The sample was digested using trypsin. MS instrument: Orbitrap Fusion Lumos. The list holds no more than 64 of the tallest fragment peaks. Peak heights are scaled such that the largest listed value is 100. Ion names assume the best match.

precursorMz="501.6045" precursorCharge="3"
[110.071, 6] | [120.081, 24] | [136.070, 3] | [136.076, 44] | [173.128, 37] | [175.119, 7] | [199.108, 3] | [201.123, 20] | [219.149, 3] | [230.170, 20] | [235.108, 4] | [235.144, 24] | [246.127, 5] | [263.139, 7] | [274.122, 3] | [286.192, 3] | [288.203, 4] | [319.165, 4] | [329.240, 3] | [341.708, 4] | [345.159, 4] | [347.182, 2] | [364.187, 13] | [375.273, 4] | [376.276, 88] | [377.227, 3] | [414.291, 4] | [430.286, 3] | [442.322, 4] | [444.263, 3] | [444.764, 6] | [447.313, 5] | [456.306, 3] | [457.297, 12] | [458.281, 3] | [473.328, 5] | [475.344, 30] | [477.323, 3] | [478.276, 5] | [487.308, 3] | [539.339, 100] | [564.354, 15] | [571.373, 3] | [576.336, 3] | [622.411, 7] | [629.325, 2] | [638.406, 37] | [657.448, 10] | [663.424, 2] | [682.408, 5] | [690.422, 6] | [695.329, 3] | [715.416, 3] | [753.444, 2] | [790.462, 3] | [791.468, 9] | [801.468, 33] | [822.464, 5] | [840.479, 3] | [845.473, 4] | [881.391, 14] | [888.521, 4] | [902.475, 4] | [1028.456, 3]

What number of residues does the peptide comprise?
11 residues long.

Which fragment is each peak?
immonium H 110.071, immonium F 120.081, cleaved tag 230.170, b3-H2O 347.182, y1 376.276, y2 475.344, b4 478.276, y3 622.411, b6 695.329, y5-H2O 790.462, b8 881.391, b9 1028.456

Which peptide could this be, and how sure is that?
LNHLC[+57.0215]GADFVK[+229.1629]
Confidence: firm
Runners-up: nothing close

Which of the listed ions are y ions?
y1, y2 and y3.

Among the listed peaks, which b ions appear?
b4, b6, b8 and b9.

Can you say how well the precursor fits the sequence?
We calculate m/z 501.6044, so the error is +0.2 ppm.

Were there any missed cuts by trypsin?
There are none.